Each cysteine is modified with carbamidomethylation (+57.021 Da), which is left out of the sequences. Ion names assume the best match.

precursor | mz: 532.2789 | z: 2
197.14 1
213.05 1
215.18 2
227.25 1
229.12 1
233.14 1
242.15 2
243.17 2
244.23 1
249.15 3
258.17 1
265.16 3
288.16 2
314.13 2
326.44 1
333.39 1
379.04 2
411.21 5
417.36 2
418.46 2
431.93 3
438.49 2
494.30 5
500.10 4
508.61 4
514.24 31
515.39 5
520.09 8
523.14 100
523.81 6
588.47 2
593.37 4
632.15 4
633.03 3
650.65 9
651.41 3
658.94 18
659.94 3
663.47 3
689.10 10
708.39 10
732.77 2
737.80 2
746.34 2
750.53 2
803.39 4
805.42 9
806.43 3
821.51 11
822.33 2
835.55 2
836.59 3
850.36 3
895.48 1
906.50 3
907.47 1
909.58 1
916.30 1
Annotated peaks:
242.15 → y2 +SK[Label:13C(6)15N(2)]
494.30 → y4 +DH
593.37 → y5 +V
708.39 → y6 +D
821.51 → y7 +I
803.39 → y7-H2O
805.42 → b7-NH3
215.18 → a2
523.14 → precursor-H2O++
806.43 → b7-NH3 isotope
Call: EIIDVDHSK[Label:13C(6)15N(2)]
Match confidence: 99%
Also possible: nothing close
Mods: a heavy SILAC label on K9
Theoretical neutral mass: 1062.5437 Da
Bond coverage: 5 of 8
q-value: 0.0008
Source protein: FeS assembly protein SufD (sufD, A0A0H3KFA1)

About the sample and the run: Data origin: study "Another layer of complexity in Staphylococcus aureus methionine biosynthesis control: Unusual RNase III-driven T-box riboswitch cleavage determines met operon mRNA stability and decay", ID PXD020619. Source species: Staphylococcus aureus subsp. aureus str. Newman. Recorded for this sample: strain: Newman; material: cells; medium: chemically defined medium without methionine; treatment: methionine addition after methionine deprivation; dose: 10 mM methionine. The peptides come from proteins digested with trypsin. Fragment tolerance: 0.5 m/z.